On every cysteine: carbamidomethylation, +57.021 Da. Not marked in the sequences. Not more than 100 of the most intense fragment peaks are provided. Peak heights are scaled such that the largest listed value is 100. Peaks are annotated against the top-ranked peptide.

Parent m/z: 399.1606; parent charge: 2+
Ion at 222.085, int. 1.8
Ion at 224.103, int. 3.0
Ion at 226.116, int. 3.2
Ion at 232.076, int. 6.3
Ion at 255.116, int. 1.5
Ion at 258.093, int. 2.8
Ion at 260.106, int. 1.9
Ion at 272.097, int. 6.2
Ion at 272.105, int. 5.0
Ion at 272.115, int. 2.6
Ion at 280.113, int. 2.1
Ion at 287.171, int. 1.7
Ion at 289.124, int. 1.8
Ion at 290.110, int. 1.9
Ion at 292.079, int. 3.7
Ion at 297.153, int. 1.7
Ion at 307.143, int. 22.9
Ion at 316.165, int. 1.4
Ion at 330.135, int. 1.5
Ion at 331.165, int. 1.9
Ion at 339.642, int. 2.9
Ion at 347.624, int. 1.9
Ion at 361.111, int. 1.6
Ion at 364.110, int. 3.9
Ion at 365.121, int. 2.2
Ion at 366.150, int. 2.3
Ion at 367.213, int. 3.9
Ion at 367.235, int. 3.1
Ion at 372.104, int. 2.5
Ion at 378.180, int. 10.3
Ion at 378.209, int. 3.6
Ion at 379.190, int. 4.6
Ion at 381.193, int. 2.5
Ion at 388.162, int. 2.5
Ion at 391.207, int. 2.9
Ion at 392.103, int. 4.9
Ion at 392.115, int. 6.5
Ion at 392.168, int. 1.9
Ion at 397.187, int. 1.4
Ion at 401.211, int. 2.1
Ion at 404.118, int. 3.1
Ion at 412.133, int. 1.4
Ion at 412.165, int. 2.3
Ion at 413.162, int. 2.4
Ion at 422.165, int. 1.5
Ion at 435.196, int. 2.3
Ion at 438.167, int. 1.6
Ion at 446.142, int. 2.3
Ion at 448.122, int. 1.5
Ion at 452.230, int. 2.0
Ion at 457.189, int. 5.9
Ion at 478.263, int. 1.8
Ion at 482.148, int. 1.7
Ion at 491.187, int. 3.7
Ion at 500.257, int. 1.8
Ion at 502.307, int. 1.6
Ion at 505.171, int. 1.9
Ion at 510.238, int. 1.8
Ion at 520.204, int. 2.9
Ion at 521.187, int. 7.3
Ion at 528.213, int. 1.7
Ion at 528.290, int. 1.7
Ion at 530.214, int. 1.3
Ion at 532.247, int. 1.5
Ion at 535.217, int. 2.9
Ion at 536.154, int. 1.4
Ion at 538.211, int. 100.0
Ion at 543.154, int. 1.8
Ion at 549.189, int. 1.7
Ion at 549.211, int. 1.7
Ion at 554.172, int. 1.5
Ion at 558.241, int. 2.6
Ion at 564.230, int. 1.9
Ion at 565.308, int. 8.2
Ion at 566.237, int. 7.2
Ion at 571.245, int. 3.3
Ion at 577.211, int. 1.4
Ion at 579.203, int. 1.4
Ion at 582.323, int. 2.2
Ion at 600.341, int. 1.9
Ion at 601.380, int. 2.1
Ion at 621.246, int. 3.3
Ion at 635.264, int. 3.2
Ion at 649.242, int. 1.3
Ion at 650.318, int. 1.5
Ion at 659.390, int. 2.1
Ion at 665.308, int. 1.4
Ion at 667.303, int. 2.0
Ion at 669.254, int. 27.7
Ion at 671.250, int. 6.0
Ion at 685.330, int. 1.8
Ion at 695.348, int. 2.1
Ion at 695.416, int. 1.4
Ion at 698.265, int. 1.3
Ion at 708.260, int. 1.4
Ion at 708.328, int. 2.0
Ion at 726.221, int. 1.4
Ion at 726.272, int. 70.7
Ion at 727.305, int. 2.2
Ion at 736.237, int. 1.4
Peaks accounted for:
int(CA): 232.08
b3: 260.11
int(MC): 292.08
y2: 307.14
y3: 378.18
int(CAC): 392.10
y4-H2O: 520.20
y4-NH3: 521.19
y4: 538.21
y5: 669.25
y6: 726.27
Likeliest peptide: AGMCACK (99%)
Modifications: only the fixed ones
Theoretical neutral mass: 796.3030 Da
Error: +4.6 ppm
Intensity explained: 54%
Bonds covered: 5 of 6
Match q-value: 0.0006

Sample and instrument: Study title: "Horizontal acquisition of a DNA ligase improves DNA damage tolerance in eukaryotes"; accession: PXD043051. The material is from Adineta vaga. The sample: material: whole animal soluble protein extract. The digesting enzyme was trypsin. Run on timsTOF Pro.